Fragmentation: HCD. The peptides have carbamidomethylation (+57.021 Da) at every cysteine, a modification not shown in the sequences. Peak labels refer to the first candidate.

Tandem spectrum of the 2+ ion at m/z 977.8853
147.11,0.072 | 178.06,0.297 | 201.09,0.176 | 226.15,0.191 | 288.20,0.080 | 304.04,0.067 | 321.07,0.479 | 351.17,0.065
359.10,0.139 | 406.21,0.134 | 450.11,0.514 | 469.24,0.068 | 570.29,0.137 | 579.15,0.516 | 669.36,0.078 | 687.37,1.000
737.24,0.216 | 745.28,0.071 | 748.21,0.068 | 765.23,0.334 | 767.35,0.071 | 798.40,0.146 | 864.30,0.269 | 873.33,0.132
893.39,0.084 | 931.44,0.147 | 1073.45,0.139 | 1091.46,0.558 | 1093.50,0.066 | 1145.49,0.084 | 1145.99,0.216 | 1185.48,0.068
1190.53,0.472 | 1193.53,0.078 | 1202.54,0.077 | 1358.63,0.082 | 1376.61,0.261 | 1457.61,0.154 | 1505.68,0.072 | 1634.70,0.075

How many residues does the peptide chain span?
15 residues.

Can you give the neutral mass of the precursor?
Computed: 1953.756 Da. Method: (m/z − 1.00728) × 2.

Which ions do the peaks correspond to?
687.37 -> y6 | 931.44 -> y8 | 1091.46 -> y9 | 1190.53 -> y10 | 1376.61 -> y11 | 1634.70 -> y13 | 321.07 -> b2 | 450.11 -> b3 | 579.15 -> b4 | 765.23 -> b5 | 864.30 -> b6 | 669.36 -> y6-18 | 798.40 -> y7-18 | 1073.45 -> y9-18 | 737.24 -> a5 | 226.15 -> PK internal | 469.24 -> PKDQ internal | 570.29 -> PKDQT internal

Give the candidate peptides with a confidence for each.
CCEEWVCDEPKDQTV
Probability correct: 99%

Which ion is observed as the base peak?
The peak at m/z 687.37 is assigned to y6, which represents the last 6 residues (PKDQTV), charge 1+.

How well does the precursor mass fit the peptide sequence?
+0.9 ppm, based on a calculated m/z of 977.8844.

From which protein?
CCN family member 2 (CCN2, P29279), residues 160 to 174.